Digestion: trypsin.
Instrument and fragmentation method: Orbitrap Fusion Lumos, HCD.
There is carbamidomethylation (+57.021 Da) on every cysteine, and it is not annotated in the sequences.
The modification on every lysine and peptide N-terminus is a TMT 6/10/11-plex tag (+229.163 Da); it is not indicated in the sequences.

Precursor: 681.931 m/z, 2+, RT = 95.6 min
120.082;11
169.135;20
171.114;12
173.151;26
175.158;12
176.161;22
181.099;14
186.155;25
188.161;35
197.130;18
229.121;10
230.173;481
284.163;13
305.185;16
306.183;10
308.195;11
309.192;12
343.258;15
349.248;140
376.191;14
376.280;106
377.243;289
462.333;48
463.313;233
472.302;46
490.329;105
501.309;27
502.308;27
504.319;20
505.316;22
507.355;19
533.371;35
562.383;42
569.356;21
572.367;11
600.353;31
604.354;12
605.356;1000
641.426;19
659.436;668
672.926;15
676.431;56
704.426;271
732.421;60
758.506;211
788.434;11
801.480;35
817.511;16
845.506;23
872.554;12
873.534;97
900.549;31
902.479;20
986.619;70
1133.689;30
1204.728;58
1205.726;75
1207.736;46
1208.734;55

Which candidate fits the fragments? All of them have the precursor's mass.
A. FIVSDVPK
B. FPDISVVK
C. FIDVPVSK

Best fit: C

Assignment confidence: high, 99%
Assignments:
376.280	y1
463.313	y2
562.383	y3
659.436	y4
758.506	y5
873.534	y6
986.619	y7
377.243	b1
490.329	b2
605.356	b3
704.426	b4
801.480	b5
900.549	b6
641.426	y4-H2O
349.248	a1
462.333	a2
676.431	a4
872.554	a6
672.926	precursor-H2O 2+
169.135	internal VP-CO
197.130	internal VP
229.121	internal ID
284.163	internal PVS
120.082	F immonium
230.173	whole tag